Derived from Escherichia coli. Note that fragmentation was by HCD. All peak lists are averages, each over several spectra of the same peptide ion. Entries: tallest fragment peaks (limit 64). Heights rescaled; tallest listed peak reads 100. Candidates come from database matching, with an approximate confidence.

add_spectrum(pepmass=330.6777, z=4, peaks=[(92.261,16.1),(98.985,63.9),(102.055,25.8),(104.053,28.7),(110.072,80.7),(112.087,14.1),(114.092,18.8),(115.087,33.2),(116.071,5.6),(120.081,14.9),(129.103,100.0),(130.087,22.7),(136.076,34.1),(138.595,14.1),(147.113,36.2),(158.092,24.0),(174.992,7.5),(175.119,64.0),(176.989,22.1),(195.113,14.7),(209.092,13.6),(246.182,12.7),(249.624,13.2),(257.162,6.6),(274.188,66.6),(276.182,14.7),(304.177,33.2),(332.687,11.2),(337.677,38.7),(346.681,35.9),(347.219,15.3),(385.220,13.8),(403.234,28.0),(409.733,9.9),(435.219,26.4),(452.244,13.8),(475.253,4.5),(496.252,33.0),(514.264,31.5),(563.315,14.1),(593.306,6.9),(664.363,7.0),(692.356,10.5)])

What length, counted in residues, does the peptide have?
A total of 10 residues.

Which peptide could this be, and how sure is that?
* RFMKEPQEVR - 99%

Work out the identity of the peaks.
y1 (175.119), y2 (274.188), y3 (403.234), b2 (304.177), b3 (435.219), b4 (563.315), b5 (692.356), b5(2+) (346.681), y1-NH3 (158.092), y2-NH3 (257.162), y3-H2O (385.220), y4-NH3 (514.264), b5-H2O(2+) (337.677), a2 (276.182), a5 (664.363), imm. E (102.055), imm. M (104.053), imm. R-NH3 (112.087), imm. F (120.081)

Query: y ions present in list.
y1, y2 and y3.